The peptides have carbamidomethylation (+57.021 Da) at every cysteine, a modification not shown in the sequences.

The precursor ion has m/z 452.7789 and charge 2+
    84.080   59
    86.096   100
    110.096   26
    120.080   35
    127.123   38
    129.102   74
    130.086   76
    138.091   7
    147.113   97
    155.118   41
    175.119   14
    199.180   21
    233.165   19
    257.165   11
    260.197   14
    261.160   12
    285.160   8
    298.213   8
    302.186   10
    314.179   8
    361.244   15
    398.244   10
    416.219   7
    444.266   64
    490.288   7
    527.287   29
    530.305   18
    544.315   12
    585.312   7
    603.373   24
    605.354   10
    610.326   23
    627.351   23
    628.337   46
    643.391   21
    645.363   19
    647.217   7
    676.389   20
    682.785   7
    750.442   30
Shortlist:
- (+26)-KFIETLK (prob. 70%)
- (+26)-KFLETLK (prob. 20%)
Precursor neutral mass: 903.543 Da
What each peak is, assuming the first: y1 = 147.113, y2 = 260.197, y3 = 361.244, y4 = 490.288, y5 = 603.373, y6 = 750.442, b1 = 155.118, b2 = 302.186, b4 = 544.315, b5 = 645.363, y1-18 = 129.102, y1-17 = 130.086, b2-17 = 285.160, b3-17 = 398.244, b4-17 = 527.287, b5-18 = 627.351, b5-17 = 628.337, b5-18^2 = 314.179, a1 = 127.123, parent-17^2 = 444.266, int(FI-28) = 233.165, int(FI) = 261.160, K-17 immonium = 84.080, L/I immonium = 86.096, F immonium = 120.080

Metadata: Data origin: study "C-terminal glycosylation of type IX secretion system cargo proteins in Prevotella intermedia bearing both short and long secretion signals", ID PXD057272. The biological material was derived from Prevotella intermedia ATCC 25611 = DSM 20706. Sample details: strain: ATCC 25611; medium: brain-heart infusion and tryptic soy broth with hemin, vitamin K and cysteine; time: 24 h growth. The digesting enzyme was trypsin. Acquired on Orbitrap Fusion Lumos.